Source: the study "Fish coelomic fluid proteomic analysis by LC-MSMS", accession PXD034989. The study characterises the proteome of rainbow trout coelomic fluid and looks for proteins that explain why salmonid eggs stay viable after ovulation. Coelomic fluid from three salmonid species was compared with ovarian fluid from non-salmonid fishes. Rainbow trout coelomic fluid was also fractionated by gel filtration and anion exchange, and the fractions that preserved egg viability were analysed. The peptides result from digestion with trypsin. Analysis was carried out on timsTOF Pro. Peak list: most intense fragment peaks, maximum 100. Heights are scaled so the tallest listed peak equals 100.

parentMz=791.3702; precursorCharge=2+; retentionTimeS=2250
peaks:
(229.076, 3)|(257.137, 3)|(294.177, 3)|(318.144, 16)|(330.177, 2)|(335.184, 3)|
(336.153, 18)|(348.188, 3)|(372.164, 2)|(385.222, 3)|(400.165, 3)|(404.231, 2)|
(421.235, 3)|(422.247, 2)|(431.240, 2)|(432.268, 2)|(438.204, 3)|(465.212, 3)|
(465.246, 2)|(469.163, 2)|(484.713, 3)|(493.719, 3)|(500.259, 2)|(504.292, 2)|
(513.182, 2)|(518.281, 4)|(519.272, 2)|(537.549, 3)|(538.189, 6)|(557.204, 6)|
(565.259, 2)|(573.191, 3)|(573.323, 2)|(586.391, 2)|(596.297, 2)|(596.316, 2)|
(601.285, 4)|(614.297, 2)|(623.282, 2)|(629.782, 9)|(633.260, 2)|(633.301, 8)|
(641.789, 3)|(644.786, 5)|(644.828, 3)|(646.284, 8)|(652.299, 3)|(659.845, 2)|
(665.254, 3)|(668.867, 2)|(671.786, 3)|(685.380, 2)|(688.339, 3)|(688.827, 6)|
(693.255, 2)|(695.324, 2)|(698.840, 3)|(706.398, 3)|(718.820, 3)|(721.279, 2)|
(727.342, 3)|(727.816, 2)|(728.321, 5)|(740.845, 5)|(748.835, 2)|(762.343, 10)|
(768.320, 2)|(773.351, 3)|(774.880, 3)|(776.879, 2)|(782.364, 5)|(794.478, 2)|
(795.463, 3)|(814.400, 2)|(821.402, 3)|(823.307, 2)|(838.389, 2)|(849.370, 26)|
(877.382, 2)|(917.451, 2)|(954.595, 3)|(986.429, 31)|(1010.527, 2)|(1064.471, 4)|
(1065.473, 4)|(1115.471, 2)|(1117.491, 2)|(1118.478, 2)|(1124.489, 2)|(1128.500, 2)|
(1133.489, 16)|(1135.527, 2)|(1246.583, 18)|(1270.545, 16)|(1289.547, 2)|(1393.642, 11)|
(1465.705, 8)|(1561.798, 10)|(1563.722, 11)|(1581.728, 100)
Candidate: TSFLFHSEDSHFK
ID confidence: very strong
Runners-up: none
Molecular formula: C73H100N18O22 | Monoisotopic mass: 1580.7260 Da | Precursor mass error: -0.1 ppm | Backbone bonds with an ion: 11 of 12 | Neutral mass: 1580.726 Da
Marked peaks: 294.18 (y2) | 318.14 (b3-H2O) | 336.15 (b3) | 372.16 (internal-FHS) | 431.24 (y3) | 469.16 (internal-HSED) | 484.71 (y8-H2O++) | 493.72 (y8++) | 500.26 (y4-H2O) | 518.28 (y4) | 596.32 (b5) | 633.30 (y5) | 644.79 (b11++) | 688.83 (y11-NH3++) | 740.85 (y12++) | 762.34 (y6) | 782.36 (p-H2O++) | 849.37 (y7) | 986.43 (y8) | 1064.47 (b9) | 1065.47 (b9 isotope) | 1115.47 (y9-H2O) | 1133.49 (y9) | 1246.58 (y10) | 1270.55 (b11-H2O) | 1393.64 (y11) | 1581.73 (p)